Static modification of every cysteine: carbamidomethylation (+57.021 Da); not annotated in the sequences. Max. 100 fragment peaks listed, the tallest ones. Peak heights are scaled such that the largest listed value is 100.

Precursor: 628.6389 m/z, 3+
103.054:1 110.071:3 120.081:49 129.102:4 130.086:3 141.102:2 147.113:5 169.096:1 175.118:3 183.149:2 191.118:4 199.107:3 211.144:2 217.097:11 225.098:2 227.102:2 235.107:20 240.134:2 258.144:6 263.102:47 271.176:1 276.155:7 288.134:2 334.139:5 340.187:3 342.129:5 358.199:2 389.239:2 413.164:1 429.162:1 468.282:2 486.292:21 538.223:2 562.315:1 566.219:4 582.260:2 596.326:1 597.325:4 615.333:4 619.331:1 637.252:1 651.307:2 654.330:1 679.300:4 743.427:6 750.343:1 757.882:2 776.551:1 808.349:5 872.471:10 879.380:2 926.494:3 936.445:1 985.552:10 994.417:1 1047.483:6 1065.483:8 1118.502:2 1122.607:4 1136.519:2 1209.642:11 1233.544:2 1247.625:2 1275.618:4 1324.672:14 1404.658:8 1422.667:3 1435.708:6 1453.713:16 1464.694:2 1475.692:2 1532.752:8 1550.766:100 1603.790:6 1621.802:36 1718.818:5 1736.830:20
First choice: FDAPEDSHLEKEPLEK [near certain]
Calculated mass: 1882.8949 Da | Mass error: -0.0 ppm | Cleavages seen: 15 of 15
Marked peaks: y1 (147.11) | y2 (276.16) | y3 (389.24) | y4 (486.29) | y5 (615.33) | y6 (743.43) | y7 (872.47) | y8 (985.55) | y9 (1122.61) | y10 (1209.64) | y11 (1324.67) | y12 (1453.71) | y13 (1550.77) | y14 (1621.80) | y15 (1736.83) | b2 (263.10) | b3 (334.14) | y1-H2O (129.10) | y1-NH3 (130.09) | y2-H2O (258.14) | y4-H2O (468.28) | y5-H2O (597.33) | y10-H2O(2+) (596.33) | y11-NH3(2+) (654.33) | y12-H2O (1435.71) | y13-H2O (1532.75) | y14-H2O (1603.79) | y15-H2O (1718.82) | b9-H2O (994.42) | a2 (235.11) | internal AP-CO (141.10) | internal AP (169.10) | internal PL-CO (183.15) | internal PE-CO (199.11) | internal PL (211.14) | internal SH (225.10) | internal PE (227.10) | internal EPL (340.19) | internal PED (342.13) | internal DAPE (413.16) | internal PEDS (429.16) | internal PEDSH (566.22) | internal PEDSHL (679.30) | immonium H (110.07) | immonium F (120.08)

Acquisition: Proteins were proteolysed with trypsin. Instrument = Orbitrap Fusion Lumos.